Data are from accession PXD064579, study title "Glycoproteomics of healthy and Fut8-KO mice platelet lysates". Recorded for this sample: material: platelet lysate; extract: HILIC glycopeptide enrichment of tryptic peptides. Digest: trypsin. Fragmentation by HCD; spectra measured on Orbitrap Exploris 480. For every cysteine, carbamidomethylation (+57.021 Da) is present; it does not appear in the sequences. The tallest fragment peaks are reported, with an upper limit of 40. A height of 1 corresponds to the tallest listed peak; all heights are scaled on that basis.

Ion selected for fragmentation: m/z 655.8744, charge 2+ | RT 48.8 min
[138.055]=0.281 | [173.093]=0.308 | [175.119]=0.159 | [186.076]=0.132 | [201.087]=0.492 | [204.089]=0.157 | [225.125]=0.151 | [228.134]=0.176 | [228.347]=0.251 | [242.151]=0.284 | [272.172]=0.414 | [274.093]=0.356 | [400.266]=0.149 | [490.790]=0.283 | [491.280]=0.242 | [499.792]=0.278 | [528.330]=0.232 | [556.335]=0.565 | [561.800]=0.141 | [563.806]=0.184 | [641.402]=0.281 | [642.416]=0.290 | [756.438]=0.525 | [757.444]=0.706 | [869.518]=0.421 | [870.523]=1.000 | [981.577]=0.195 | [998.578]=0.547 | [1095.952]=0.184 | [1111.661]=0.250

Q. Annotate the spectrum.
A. 175.119: y1, 272.172: y2, 400.266: y3, 528.330: y4, 756.438: y6, 869.518: y7, 201.087: b2, 173.093: a2

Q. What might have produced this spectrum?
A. AELQLDLQKPR 99%

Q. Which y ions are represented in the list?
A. y1, y2, y3, y4, y6 and y7.

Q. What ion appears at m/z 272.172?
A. Identity of m/z 272.172: y2 - the last 2 residues (PR), charge 1+.

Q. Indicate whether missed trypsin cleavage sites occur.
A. None.